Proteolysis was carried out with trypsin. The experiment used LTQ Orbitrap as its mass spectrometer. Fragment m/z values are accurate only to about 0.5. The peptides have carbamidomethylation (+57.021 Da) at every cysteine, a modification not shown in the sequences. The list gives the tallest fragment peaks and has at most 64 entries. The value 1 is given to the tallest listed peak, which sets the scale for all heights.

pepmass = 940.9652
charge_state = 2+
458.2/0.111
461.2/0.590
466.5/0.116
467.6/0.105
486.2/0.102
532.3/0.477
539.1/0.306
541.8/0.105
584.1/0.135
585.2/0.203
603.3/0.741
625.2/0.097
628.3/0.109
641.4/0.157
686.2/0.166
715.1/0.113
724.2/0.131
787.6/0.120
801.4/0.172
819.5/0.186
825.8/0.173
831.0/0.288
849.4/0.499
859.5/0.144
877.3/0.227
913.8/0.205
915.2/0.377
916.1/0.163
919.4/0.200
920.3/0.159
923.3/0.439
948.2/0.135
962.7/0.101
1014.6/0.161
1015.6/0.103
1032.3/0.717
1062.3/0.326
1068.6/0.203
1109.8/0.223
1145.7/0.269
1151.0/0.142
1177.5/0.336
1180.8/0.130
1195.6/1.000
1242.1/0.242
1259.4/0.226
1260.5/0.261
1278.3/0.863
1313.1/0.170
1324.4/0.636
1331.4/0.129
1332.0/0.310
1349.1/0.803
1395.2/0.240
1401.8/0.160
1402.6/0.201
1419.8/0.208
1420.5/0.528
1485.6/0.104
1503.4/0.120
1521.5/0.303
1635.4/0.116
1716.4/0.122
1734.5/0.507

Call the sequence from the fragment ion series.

Since the precursor at m/z 940.9652 has charge 2+, its neutral mass is 1879.916 Da.

Here is the y series, read from the C-terminus and starting from water plus a proton (19.018):
y ion 461.2: +442.2 = a gap that this step does not resolve
y ion 532.3: +71.1 = A
y ion 603.3: +71.0 = A
y ion 819.5: +216.2 = possibly D + T, or E + S
y ion 1032.3: +212.8 = possibly G + R, or N + V
y ion 1195.6: +163.3 = Y
y ion 1324.4: +128.8 = E
From the last y ion to the intact peptide (MH+): 556.5 = a gap that this step does not resolve

Starting from a proton (1.007), the b series reads from the N-terminus:
b ion 486.2: +485.2 = a gap that this step does not resolve
b ion 686.2: +200.0 = possibly A + E, or L/I + S, or T + V
b ion 849.4: +163.2 = Y
b ion 948.2: +98.8 = V
b ion 1062.3: +114.1 = N
b ion 1278.3: +216.0 = possibly D + T, or E + S
b ion 1420.5: +142.2 = possibly A + A
b ion 1521.5: +101.0 = T
b ion 1635.4: +113.9 = N
b ion 1734.5: +99.1 = V
Final b -> MH+ less water: 128.4 = K/Q

Across the two ladders, b 486.2 to the complement of y 1324.4: 71.3 = A

That gives {485.2}AEYVN{216.0}AATNV(K/Q); these steps do not settle the rest.

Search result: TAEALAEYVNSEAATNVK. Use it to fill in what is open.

485.2: TAEAL, 485.249 by calculation
216.0: SE, 216.075 by calculation
Peptide mass: 1879.916 Da (calculated).

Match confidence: very high
Peak annotations: 461.2: y4 | 532.3: y5 +A | 603.3: y6 +A | 819.5: y8 +SE | 1032.3: y10 +VN | 1195.6: y11 +Y | 1324.4: y12 +E | 486.2: b5 | 686.2: b7 +AE | 849.4: b8 +Y | 948.2: b9 +V | 1062.3: b10 +N | 1278.3: b12 +SE | 1420.5: b14 +AA | 1521.5: b15 +T | 1635.4: b16 +N | 1734.5: b17 +V | 585.2: y6-H2O | 539.1: b6-H2O | 831.0: b8-H2O | 1260.5: b12-H2O | 1331.4: b13-H2O | 1402.6: b14-H2O | 458.2: a5 or y9-H2O²⁺